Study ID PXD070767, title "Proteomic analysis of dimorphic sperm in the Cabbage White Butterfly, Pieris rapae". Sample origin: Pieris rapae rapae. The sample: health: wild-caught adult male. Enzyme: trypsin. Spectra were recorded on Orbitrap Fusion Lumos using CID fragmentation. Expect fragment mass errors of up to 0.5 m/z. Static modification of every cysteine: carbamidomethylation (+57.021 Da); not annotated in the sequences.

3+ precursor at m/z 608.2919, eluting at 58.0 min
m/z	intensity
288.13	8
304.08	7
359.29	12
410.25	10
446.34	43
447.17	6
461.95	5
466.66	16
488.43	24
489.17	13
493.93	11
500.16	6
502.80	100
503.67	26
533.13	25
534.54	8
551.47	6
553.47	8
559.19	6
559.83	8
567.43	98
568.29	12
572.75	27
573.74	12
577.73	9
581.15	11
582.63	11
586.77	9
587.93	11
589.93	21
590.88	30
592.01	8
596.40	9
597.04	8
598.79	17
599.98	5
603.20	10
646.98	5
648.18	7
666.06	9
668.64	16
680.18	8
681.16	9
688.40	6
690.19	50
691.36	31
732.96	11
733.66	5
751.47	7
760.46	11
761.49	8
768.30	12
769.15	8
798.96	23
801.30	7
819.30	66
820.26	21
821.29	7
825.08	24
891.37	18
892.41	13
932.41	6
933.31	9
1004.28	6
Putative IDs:
1. FRPVM[+15.9949]DEIESDEALR	99%
Modifications: oxidation on M5
Explained intensity: 58%
Cleavages seen: 10 of 14
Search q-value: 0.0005
Ions assigned: 502.80 = b8++; 567.43 = b9++; 819.30 = y7+; 690.19 = y6+; 446.34 = b7++; 825.08 = b14++; 488.43 = y4+; 820.26 = y7+ 13C; 891.37 = b7+; 466.66 = y8++; 668.64 = b11++; 892.41 = b7+ 13C; 359.29 = y3+; 768.30 = b13++; 493.93 = b8-H2O++; 760.46 = y13++; 732.96 = b12++; 603.20 = y5+; 410.25 = y7++; 288.13 = y2+; 801.30 = y7-H2O+; 304.08 = b2+; 751.47 = y13-H2O++; 1004.28 = b8+; 932.41 = y8+; 500.16 = b4+